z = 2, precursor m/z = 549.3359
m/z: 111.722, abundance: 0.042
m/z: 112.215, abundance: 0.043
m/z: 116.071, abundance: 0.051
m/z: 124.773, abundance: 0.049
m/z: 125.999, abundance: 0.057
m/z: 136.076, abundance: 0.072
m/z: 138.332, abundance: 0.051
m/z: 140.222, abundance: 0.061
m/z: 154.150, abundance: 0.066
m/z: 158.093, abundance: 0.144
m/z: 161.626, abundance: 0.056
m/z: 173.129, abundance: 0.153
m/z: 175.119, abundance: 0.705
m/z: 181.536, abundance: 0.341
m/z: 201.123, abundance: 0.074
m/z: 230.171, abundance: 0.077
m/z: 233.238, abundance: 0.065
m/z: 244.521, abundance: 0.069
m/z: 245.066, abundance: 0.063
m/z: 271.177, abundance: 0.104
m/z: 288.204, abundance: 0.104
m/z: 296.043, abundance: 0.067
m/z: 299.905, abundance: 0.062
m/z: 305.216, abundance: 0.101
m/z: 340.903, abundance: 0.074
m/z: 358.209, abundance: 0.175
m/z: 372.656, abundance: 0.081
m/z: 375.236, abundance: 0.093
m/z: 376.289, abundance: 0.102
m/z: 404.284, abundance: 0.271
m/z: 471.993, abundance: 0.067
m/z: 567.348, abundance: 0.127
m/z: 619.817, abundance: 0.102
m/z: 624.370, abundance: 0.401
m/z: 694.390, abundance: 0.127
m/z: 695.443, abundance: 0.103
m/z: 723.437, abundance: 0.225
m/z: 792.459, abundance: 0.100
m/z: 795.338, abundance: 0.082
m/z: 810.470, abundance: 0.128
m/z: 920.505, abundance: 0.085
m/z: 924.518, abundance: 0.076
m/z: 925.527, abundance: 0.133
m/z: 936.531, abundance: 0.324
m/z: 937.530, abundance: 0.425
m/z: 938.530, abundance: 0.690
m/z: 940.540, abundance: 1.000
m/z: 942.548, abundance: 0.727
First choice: [TMTpro]-VYGVSLR
Posterior probability: 99%
Modifications: a TMTpro tag on the N-terminus; Monoisotopic mass: 1096.6565 Da; Precursor error: +0.6 ppm; Share of listed intensity explained: 37%; Residues whose order the peaks leave open: none
Explained peaks:
ion	m/z
y1	175.12
y2	288.20
y3	375.24
y6	694.39
b1	404.28
b2	567.35
b3	624.37
b4	723.44
b5	810.47
y1-NH3	158.09
y2-NH3	271.18
y3-NH3	358.21
b5-H2O	792.46
a1	376.29
a4	695.44
imm(Y)	136.08
cleaved tag	305.22

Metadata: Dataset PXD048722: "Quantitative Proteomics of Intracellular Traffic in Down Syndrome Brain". Sample species: Mus musculus. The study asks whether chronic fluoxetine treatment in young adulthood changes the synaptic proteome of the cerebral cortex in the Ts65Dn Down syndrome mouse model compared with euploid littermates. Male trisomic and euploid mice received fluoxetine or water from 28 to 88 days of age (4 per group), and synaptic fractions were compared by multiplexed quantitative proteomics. Recorded for this sample: strain: Ts65Dn x B6C3F1 offspring; material: cerebral cortex synaptic fraction; extract: Triton-insoluble synaptic fraction. Protease for the digest: trypsin. Tandem mass spectra were obtained on Orbitrap Fusion.